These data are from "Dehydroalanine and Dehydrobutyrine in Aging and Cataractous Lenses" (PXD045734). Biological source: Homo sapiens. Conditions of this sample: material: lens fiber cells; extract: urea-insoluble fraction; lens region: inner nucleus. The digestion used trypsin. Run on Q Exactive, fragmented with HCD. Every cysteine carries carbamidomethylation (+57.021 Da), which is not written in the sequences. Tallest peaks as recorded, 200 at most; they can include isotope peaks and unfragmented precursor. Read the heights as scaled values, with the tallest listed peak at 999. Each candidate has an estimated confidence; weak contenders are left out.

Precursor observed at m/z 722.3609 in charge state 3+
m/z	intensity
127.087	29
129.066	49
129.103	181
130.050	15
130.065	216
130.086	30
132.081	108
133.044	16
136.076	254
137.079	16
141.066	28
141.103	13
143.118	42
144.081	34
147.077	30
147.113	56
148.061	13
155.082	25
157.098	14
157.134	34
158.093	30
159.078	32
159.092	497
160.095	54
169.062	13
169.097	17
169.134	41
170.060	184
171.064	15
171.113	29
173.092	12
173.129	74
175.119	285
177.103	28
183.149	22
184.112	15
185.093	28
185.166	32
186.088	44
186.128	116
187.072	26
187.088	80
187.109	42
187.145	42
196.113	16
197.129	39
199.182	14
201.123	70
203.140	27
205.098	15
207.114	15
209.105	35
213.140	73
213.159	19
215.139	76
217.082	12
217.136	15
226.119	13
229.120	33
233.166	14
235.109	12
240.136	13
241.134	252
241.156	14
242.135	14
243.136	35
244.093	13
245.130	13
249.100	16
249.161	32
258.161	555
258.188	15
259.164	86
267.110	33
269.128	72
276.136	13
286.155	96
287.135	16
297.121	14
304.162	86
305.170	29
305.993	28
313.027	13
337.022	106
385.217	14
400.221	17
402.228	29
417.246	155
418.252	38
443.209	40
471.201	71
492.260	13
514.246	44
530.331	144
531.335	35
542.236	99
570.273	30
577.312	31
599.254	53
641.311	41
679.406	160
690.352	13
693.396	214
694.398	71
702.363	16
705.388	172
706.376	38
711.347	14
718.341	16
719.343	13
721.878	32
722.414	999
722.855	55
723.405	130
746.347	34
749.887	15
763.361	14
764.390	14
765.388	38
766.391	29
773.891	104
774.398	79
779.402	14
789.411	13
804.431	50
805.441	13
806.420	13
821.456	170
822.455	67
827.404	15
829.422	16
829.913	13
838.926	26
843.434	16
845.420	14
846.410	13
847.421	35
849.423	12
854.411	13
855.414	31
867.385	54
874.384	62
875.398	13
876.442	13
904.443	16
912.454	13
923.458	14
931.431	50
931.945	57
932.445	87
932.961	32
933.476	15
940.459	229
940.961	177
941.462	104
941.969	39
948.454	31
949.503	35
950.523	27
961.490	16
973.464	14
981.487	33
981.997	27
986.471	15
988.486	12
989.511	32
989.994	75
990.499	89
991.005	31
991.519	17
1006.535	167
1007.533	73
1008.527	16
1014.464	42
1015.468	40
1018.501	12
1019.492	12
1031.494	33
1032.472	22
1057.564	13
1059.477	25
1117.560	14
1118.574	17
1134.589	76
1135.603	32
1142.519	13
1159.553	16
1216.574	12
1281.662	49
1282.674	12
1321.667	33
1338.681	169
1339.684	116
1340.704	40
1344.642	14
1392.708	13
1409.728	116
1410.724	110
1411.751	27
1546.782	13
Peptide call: WVGFEHAGFQGQQYILER [99%]
Mods: none
Chemical formula: C101H141N27O27
Theoretical neutral mass: 2164.0490 Da
Error: +5.5 ppm
Matched intensity: 50%
Bonds covered: 15 of 17
Protein match: Beta-crystallin A4 (CRYBA4, P53673)
Residues: 54-71
Taxon: Homo sapiens
Neutral mass: 2164.061 Da
Residues whose order the peaks leave open: G3-E5
Ions assigned: 129.066 = internal-AG; 129.103 = internal-VG-CO; 136.076 = imm Y; 137.079 = imm Y iso1; 157.098 = internal-VG; 158.093 = y1-NH3; 159.092 = imm W; 160.095 = imm W iso1; 175.119 = y1; 177.103 = internal-GF-CO; 186.088 = internal-QG; 205.098 = internal-GF; 209.105 = internal-HA; 215.139 = internal-LE-CO; 243.136 = internal-LE; 249.100 = internal-EH-H2O; 258.161 = a2; 259.164 = a2 iso1; 267.110 = internal-EH; 276.136 = internal-FQ; 286.155 = b2; 287.135 = y2-NH3; 304.162 = y2; 400.221 = y3-NH3; 402.228 = y6-H2O^2+; 417.246 = y3; 418.252 = y3 iso1; 471.201 = internal-GFEH; 530.331 = y4; 531.335 = y4 iso1; 693.396 = y5; 694.398 = y5 iso1; 773.891 = y13^2+; 774.398 = y13^2+ iso1; 804.431 = y6-NH3; 805.441 = y6-NH3 iso1; 821.456 = y6; 822.455 = y6 iso1; 931.945 = y16-NH3^2+; 932.445 = y16-NH3^2+ iso1; 940.459 = y16^2+; 940.961 = y16^2+ iso1; 941.462 = y16^2+ iso2; 941.969 = y16^2+ iso3; 949.503 = y7; 981.487 = y17-NH3^2+; 981.997 = y17-NH3^2+ iso1; 989.511 = y8-NH3; 989.994 = y17^2+; 990.499 = y17^2+ iso1; 991.005 = y17^2+ iso2; 1006.535 = y8; 1007.533 = y8 iso1; 1008.527 = y8 iso2; 1117.560 = y9-NH3; 1134.589 = y9; 1281.662 = y10; 1282.674 = y10 iso1; 1321.667 = y11-NH3; 1338.681 = y11; 1339.684 = y11 iso1; 1409.728 = y12; 1410.724 = y12 iso1; 1546.782 = y13